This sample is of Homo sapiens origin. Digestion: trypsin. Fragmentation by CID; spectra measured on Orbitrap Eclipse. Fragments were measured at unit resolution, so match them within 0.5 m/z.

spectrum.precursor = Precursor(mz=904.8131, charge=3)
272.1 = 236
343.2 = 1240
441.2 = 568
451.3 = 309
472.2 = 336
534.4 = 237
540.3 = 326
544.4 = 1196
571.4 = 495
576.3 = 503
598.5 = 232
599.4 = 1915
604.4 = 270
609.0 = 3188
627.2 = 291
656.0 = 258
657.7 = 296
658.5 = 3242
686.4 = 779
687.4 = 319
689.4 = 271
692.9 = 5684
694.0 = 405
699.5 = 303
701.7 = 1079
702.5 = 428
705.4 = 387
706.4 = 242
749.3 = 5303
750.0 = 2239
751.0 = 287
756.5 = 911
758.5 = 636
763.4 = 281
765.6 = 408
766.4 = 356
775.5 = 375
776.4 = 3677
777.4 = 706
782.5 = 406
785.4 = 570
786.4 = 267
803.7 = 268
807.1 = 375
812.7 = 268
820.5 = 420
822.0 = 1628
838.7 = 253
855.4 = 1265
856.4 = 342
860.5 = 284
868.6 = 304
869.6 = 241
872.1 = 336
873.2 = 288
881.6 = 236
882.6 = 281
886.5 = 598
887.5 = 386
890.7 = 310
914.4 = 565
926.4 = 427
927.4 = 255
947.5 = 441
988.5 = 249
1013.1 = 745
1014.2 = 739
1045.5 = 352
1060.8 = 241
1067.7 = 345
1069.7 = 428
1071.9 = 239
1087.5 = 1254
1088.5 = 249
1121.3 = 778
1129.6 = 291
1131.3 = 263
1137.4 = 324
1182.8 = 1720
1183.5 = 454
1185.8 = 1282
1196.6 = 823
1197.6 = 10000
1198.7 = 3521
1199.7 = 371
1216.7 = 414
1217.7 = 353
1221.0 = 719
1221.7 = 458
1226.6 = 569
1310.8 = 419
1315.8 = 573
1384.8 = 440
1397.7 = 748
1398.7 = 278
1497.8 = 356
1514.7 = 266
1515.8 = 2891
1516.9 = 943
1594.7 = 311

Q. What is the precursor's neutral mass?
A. 2711.417 Da [(m/z − 1.00728) × 3].

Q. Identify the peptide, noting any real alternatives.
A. (+304.21)-AEVTAPDVEVSLPSVEVDVEAPR
Probability correct: 99%

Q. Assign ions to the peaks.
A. 272.1 = y2, 343.2 = y3, 472.2 = y4, 544.4 = b8++, 571.4 = y5, 576.3 = a3, 599.4 = y11++, 604.4 = b3, 609.0 = b9++, 656.0 = y12++, 658.5 = b10++, 686.4 = y6, 692.9 = b11-H2O++, 699.5 = y13++, 701.7 = b11++, 705.4 = b4, 749.3 = y14++, 776.4 = b5, 777.4 = b5 M+1, 785.4 = y7, 786.4 = y7 M+1, 855.4 = b6-H2O, 856.4 = b6-H2O M+1, 914.4 = y8, 988.5 = b7, 1087.5 = b8, 1088.5 = b8 M+1, 1185.8 = b20++, 1197.6 = y11, 1198.7 = y11 M+1, 1216.7 = b9, 1217.7 = b9 M+1, 1310.8 = y12, 1315.8 = b10, 1384.8 = b11-H2O, 1397.7 = y13, 1398.7 = y13 M+1, 1497.8 = b12-H2O, 1515.8 = b12, 1516.9 = b12 M+1

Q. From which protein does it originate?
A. Protein AHNAK2 (AHNAK2, Q8IVF2), residues 2930 to 2952.

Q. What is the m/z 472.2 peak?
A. Identity of m/z 472.2: y4 - the last 4 residues (EAPR), charge 1+.

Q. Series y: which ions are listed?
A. y2, y3, y4, y5, y6, y7, y8, y11, y12, y13 and y14.

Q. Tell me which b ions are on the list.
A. b3, b4, b5, b7, b8, b9, b10, b11, b12 and b20.